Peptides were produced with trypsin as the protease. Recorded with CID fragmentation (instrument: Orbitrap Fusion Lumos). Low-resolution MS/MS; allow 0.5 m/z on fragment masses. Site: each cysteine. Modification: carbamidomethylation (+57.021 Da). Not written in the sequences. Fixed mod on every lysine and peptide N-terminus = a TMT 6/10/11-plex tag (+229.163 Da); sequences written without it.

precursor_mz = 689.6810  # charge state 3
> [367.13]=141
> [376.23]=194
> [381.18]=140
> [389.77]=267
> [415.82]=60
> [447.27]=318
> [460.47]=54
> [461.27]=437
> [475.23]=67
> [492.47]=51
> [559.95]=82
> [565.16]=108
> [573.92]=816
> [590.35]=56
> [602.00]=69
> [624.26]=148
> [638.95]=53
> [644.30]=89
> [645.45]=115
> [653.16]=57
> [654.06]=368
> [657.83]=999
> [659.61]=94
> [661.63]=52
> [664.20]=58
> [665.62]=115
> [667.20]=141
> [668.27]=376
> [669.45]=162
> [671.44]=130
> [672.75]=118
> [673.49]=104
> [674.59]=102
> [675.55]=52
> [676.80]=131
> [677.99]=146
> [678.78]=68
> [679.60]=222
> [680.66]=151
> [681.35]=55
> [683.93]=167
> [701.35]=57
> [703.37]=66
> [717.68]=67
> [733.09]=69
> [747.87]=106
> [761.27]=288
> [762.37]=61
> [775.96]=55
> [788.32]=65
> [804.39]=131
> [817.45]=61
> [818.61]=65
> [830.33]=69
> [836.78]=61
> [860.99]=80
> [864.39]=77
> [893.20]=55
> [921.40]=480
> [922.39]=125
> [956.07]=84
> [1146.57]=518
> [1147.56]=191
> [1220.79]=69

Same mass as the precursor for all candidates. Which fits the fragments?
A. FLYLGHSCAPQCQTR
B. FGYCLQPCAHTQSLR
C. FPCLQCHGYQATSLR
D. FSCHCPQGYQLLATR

Choice D (FSCHCPQGYQLLATR).

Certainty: 0.99
Ions assigned: y6 at 701.35, y7 at 864.39, y10 at 1146.57, y11++ at 654.06, b3 at 624.26, b4 at 761.27, b4++ at 381.18, b10++ at 747.87, b11++ at 804.39, b12++ at 860.99, y8++ or b5++ at 461.27, y10++ or b7++ at 573.92, b5 or y8 at 921.40, b4 iso1 at 762.37, y10 iso1 at 1147.56